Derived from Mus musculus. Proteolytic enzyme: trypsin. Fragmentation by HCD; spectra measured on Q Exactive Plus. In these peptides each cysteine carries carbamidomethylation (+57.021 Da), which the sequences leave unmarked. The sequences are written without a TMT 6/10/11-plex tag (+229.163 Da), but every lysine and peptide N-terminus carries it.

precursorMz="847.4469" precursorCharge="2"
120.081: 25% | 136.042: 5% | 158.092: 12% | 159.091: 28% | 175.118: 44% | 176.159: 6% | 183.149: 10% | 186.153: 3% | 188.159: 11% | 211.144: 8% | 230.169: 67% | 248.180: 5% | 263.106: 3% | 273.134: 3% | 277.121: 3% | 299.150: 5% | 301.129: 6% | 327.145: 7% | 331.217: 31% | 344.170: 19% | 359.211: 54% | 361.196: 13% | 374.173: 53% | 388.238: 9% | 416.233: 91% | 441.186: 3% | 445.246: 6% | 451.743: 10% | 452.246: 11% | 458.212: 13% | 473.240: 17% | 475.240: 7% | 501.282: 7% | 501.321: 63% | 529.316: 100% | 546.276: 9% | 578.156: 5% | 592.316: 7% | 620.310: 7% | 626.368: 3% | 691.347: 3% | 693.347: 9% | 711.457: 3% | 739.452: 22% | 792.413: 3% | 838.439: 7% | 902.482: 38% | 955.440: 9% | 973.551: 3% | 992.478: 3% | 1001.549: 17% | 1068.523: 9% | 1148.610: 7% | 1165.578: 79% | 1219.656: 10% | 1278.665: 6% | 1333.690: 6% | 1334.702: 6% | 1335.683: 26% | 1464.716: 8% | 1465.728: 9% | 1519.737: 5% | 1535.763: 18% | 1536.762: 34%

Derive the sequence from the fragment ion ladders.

With a charge of 2+, the precursor at m/z 847.4469 amounts to 1692.879 Da as a neutral molecule.

Series: y; read from: C-terminus; start: water plus a proton (19.018):
y1 175.118: +156.100 = R
y2 361.196: +186.078 = W
y3 475.240: +114.044 = N
y4 546.276: +71.036 = A
y5 693.347: +147.071 = F
y6 792.413: +99.066 = V
y7 955.440: +163.027 = M(+31.99)
y8 1068.523: +113.083 = L/I
y9 1165.578: +97.055 = P
y10 1278.665: +113.087 = L/I
y11 1335.683: +57.018 = G
MH+ - last y ion: 358.20 = E with the terminal +229.16

Beginning at a proton (1.007), read the b ions from the N-terminus:
b1 359.211: +358.204 = E with the terminal +229.16
b2 416.233: +57.022 = G
b3 529.316: +113.083 = L/I
b4 626.368: +97.052 = P
b5 739.452: +113.084 = L/I
b6 902.482: +163.030 = M(+31.99)
b7 1001.549: +99.067 = V
b8 1148.610: +147.061 = F
b9 1219.656: +71.046 = A
b10 1333.690: +114.034 = N
Subtracting water and the last b ion from MH+: 342.19 = perhaps R + W (order unknown)

The spectrum matches EGLPLM[Dioxidation]VFANWR, whose calculated mass is 1692.886 Da. The steps do not tell L from I, so the letters chosen there are not shown by the ladders.

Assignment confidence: 90%
Fragment annotation: 529.316 = b3, 416.233 = b2, 1165.578 = y9, 230.169 = whole tag, 501.321 = a3, 359.211 = b1, 374.173 = internal-PLM[Dioxidation], 175.118 = y1, 902.482 = b6, 331.217 = a1, 159.091 = immonium W, 1335.683 = y11, 120.081 = immonium F, 739.452 = b5, 344.170 = y2-NH3, 1001.549 = b7, 473.240 = internal-PLM[Dioxidation]V, 458.212 = y3-NH3, 361.196 = y2, 158.092 = y1-NH3, 183.149 = internal-LP-CO, 1219.656 = b9, 546.276 = y4, 388.238 = a2, 1068.523 = y8, 693.347 = y5, 955.440 = y7, 211.144 = internal-LP, 838.439 = p-H2O^2+, 475.240 = y3, 620.310 = internal-PLM[Dioxidation]VF, 1148.610 = b8, 1278.665 = y10, 1334.702 = b10 iso1, 1333.690 = b10, 301.129 = internal-NW, 273.134 = internal-NW-CO, 263.106 = internal-M[Dioxidation]V, 691.347 = internal-PLM[Dioxidation]VFA, 626.368 = b4, 792.413 = y6, 973.551 = a7, 277.121 = internal-LM[Dioxidation], 711.457 = a5